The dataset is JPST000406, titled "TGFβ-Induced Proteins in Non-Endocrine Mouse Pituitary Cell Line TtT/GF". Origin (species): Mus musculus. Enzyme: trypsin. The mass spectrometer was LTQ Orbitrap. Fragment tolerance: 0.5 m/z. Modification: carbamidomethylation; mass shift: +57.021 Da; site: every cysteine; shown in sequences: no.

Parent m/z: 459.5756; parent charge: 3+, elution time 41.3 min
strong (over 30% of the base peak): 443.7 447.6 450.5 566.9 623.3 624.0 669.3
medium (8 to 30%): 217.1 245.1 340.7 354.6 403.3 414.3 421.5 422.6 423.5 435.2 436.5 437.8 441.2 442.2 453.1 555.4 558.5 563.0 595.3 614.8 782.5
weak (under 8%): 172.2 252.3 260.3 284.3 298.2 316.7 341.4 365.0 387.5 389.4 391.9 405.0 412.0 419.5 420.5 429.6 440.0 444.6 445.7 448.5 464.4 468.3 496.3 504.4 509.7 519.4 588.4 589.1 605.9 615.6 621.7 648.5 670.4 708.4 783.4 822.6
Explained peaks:
  623.3 y10(2+)
  566.9 y9(2+)
  669.3 y5
  442.2 y3
  441.2 y7(2+)
  782.5 y6
  217.1 a2
  555.4 y4
  595.3 b5
  354.6 b6(2+)
  245.1 b2
  496.3 b4
  391.9 y6(2+)
  298.2 b5(2+)
  822.6 b7
  708.4 b6
  783.4 y6 13C
  670.4 y5 13C
Matches: {"MLNHVLNICEK[Label:13C(6)]": 0.99}
Formula: C52[13C]6H99N17O17S2; Intensity explained: 43%; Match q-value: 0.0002; Protein match: N-alpha-acetyltransferase 50 (Naa50, Q6PGB6); Organism: Mus musculus; Observed mass: 1375.705 Da; Order not shown by the fragments: N3-H4, C9-K11